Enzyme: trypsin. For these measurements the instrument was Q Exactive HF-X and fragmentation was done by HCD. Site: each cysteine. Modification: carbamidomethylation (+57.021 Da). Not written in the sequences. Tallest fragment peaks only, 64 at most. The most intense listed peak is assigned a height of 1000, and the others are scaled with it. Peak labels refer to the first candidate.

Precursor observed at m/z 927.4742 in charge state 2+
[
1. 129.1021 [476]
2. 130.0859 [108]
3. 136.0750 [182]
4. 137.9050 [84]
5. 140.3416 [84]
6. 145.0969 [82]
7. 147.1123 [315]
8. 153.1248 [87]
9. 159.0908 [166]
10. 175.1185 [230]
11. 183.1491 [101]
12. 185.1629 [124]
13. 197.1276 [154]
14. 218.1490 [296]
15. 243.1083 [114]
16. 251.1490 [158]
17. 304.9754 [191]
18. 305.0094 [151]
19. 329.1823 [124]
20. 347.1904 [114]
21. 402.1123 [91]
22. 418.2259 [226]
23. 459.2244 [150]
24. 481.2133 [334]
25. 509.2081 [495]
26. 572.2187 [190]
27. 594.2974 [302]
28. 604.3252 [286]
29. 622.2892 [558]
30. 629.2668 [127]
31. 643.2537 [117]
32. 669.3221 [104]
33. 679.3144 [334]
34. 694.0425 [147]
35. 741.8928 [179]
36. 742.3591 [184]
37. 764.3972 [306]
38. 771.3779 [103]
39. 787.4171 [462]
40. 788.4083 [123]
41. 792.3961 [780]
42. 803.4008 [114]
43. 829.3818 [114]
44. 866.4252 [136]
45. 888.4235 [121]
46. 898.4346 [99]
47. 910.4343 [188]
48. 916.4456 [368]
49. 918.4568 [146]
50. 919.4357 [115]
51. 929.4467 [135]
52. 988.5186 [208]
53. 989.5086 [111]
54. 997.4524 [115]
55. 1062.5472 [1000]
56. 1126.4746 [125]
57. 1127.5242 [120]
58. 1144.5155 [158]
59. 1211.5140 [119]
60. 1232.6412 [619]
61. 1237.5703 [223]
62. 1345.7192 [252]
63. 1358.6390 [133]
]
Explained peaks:
1062.5472  y10
792.3961  b8
1232.6412  y12
622.2892  b6
509.2081  b5
129.1021  y1-H2O
481.2133  a5
679.3144  b7
147.1123  y1
764.3972  a8
594.2974  a6
218.1490  y2
604.3252  y6
1345.7192  y13
418.2259  y4
988.5186  b10
741.8928  y14++
251.1490  HL internal
197.1276  PV internal
459.2244  PVFD internal
918.4568  precursor-H2O++
866.4252  y8
329.1823  y3-H2O
347.1904  y3
243.1083  b3
130.0859  y1-NH3
669.3221  b13++
Putative peptide: GGQEHLGLPVFDSVAEAK, 99%
Modifications: none | Calculated monoisotopic mass: 1852.9319 Da | Explained intensity: 61% | Cleavages seen: 13 of 17 | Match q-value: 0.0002 | Stretches of unproven order: G1-Q3, P9-V10, F11-D12